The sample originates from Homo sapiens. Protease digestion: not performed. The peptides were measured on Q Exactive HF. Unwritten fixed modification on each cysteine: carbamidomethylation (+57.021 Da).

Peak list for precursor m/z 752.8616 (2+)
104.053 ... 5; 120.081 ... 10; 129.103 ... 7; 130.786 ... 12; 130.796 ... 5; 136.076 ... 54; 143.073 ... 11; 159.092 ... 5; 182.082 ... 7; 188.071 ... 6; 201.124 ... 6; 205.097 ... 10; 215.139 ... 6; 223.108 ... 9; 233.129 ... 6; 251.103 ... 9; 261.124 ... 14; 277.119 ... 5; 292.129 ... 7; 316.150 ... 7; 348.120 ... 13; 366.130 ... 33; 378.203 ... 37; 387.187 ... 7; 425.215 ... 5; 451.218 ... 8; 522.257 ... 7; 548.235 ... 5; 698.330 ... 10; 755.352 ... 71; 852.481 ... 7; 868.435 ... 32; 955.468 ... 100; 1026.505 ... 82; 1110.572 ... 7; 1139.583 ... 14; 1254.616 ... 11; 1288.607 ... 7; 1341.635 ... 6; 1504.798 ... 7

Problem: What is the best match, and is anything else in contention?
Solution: YSDLASLGCISRY
Chance of being right: 0.99

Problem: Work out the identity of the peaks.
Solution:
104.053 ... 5 [unknown]; 120.081 ... 10 [unknown]; 129.103 ... 7 [unknown]; 130.786 ... 12 [unknown]; 130.796 ... 5 [unknown]; 136.076 ... 54 [imm Y]; 143.073 ... 11 [unknown]; 159.092 ... 5 [unknown]; 182.082 ... 7 [y1]; 188.071 ... 6 [unknown]; 201.124 ... 6 [int. SL]; 205.097 ... 10 [unknown]; 215.139 ... 6 [unknown]; 223.108 ... 9 [a2]; 233.129 ... 6 [unknown]; 251.103 ... 9 [b2]; 261.124 ... 14 [unknown]; 277.119 ... 5 [unknown]; 292.129 ... 7 [unknown]; 316.150 ... 7 [int. SDL]; 348.120 ... 13 [b3-H2O]; 366.130 ... 33 [b3]; 378.203 ... 37 [unknown]; 387.187 ... 7 [int. SDLA]; 425.215 ... 5 [y3]; 451.218 ... 8 [unknown]; 522.257 ... 7 [unknown]; 548.235 ... 5 [unknown]; 698.330 ... 10 [y5]; 755.352 ... 71 [y6]; 852.481 ... 7 [unknown]; 868.435 ... 32 [y7]; 955.468 ... 100 [y8]; 1026.505 ... 82 [y9]; 1110.572 ... 7 [unknown]; 1139.583 ... 14 [y10]; 1254.616 ... 11 [y11]; 1288.607 ... 7 [unknown]; 1341.635 ... 6 [unknown]; 1504.798 ... 7 [unknown]

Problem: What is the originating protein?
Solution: Protein transport protein Sec24A (SEC24A, O95486), residues 696 to 708.